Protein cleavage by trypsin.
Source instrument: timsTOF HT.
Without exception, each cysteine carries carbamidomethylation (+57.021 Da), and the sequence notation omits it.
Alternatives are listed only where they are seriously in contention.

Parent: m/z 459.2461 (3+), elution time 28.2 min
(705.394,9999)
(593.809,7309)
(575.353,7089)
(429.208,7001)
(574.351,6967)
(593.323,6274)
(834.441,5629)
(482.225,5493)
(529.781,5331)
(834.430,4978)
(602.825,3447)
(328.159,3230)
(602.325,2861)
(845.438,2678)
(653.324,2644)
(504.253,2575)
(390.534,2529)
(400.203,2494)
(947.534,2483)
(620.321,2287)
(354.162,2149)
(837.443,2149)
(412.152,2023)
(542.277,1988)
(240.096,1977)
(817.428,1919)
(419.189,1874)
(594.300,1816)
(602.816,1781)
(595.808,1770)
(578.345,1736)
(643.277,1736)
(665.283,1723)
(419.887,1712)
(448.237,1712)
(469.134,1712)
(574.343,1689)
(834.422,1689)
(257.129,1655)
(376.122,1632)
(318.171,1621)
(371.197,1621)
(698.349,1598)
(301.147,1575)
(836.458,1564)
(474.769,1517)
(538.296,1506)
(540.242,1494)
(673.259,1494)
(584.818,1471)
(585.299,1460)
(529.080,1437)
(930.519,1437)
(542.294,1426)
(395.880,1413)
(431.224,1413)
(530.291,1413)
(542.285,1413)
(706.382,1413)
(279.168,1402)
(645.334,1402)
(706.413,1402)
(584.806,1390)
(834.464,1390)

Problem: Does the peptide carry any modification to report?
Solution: No, there is none to report.

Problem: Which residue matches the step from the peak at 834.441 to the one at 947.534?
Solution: They sit 113.093 apart, and that matches leucine or isoleucine (L/I) (residue mass 113.084).

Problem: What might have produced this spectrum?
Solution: TAQQIEMDAIKK
Confidence: firm

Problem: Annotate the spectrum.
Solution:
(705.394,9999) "y6"
(593.809,7309) "y10-NH3²⁺"
(575.353,7089) "unassigned"
(429.208,7001) "b4"
(574.351,6967) "y5"
(593.323,6274) "y10-H2O²⁺"
(834.441,5629) "y7"
(482.225,5493) "unassigned"
(529.781,5331) "y9-NH3²⁺"
(834.430,4978) "unassigned"
(602.825,3447) "y10²⁺ 13C"
(328.159,3230) "int(AQQ)"
(602.325,2861) "y10²⁺"
(845.438,2678) "unassigned"
(653.324,2644) "b6-H2O"
(504.253,2575) "unassigned"
(390.534,2529) "unassigned"
(400.203,2494) "unassigned"
(947.534,2483) "y8"
(620.321,2287) "unassigned"
(354.162,2149) "unassigned"
(837.443,2149) "unassigned"
(412.152,2023) "unassigned"
(542.277,1988) "unassigned"
(240.096,1977) "unassigned"
(817.428,1919) "y7-NH3"
(419.189,1874) "unassigned"
(594.300,1816) "unassigned"
(602.816,1781) "unassigned"
(595.808,1770) "unassigned"
(578.345,1736) "unassigned"
(643.277,1736) "unassigned"
(665.283,1723) "unassigned"
(419.887,1712) "unassigned"
(448.237,1712) "unassigned"
(469.134,1712) "unassigned"
(574.343,1689) "unassigned"
(834.422,1689) "unassigned"
(257.129,1655) "unassigned"
(376.122,1632) "unassigned"
(318.171,1621) "unassigned"
(371.197,1621) "unassigned"
(698.349,1598) "unassigned"
(301.147,1575) "b3"
(836.458,1564) "unassigned"
(474.769,1517) "unassigned"
(538.296,1506) "y9²⁺"
(540.242,1494) "unassigned"
(673.259,1494) "unassigned"
(584.818,1471) "unassigned"
(585.299,1460) "unassigned"
(529.080,1437) "unassigned"
(930.519,1437) "unassigned"
(542.294,1426) "b5"
(395.880,1413) "unassigned"
(431.224,1413) "unassigned"
(530.291,1413) "unassigned"
(542.285,1413) "unassigned"
(706.382,1413) "unassigned"
(279.168,1402) "y5-NH3²⁺"
(645.334,1402) "unassigned"
(706.413,1402) "unassigned"
(584.806,1390) "unassigned"
(834.464,1390) "unassigned"